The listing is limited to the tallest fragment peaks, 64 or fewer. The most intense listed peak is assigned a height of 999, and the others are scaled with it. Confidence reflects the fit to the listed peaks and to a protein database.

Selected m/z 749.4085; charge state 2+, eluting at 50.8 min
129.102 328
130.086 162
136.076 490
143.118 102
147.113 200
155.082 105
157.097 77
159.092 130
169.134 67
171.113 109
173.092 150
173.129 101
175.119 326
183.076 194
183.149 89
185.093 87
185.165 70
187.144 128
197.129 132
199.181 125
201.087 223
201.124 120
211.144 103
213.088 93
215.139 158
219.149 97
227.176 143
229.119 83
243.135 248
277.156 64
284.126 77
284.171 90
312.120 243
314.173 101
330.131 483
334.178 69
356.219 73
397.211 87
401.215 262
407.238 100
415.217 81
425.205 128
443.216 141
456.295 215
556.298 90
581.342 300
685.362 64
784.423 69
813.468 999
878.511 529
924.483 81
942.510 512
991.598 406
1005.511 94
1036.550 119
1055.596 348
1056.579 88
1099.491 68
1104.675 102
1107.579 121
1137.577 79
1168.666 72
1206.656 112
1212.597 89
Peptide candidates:
1) EAELIEPLM(+15.99)PAIR: 95%
Molecular formula: C66H112N16O21S; Error: +7.7 ppm; Matched intensity: 49%; Bond coverage: 7 of 12; Order not shown by the fragments: E1-A2, P7-M9, P10-I12
Ions assigned:
173.09,a(2)
175.12,y(1)
183.08,b(2)-H2O
201.09,b(2)
312.12,b(3)-H2O
314.17,internal AEL
330.13,b(3)
356.22,internal ELI
407.24,y(7) 2+
415.22,a(4)
425.21,b(4)-H2O
443.22,b(4)
456.30,y(4)
556.30,b(5)
813.47,y(7)
878.51,y(8)-CH4SO
942.51,y(8)
991.60,y(9)-CH4SO
1055.60,y(9)
1104.68,y(10)-CH4SO

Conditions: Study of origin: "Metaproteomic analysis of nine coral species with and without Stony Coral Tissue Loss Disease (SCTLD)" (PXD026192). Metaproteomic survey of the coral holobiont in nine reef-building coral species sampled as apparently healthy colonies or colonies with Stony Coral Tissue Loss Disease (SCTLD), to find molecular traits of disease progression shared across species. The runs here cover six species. Sample conditions: organism: Pseudodiploria strigosa; material: coral nubbin (tissue with skeleton). Proteolysis was carried out with trypsin. Instrument = Orbitrap Fusion Lumos.